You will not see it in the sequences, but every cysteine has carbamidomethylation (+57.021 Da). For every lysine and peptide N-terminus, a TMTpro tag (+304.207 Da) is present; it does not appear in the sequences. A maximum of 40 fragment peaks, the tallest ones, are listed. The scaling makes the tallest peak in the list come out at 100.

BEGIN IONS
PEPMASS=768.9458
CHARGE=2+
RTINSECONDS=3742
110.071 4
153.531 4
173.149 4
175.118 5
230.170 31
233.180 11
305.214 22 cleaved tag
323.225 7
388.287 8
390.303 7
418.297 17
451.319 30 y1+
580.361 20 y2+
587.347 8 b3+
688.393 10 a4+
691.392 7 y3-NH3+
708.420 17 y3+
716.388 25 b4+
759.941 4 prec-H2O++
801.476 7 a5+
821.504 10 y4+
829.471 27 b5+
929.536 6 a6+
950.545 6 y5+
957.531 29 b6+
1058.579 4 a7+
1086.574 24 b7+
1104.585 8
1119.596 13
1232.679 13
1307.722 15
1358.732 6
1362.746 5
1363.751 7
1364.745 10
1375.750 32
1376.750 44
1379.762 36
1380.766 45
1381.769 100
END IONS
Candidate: GPQELQEK
Assignment confidence: 99%
Lower-ranked matches: none found
Modified residues: only the fixed ones
Precursor error: -2.2 ppm
Explained intensity: 37%
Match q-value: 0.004
Source protein: EMILIN-2 (EMILIN2, Q9BXX0)
Protein's organism: Homo sapiens
Peptide ends: one end was not made by the enzyme
Order not fixed by the main ion series: G1-Q3

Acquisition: Species of origin: Homo sapiens. Digestion was done with trypsin. How were the spectra acquired? On Orbitrap Exploris 480, using HCD.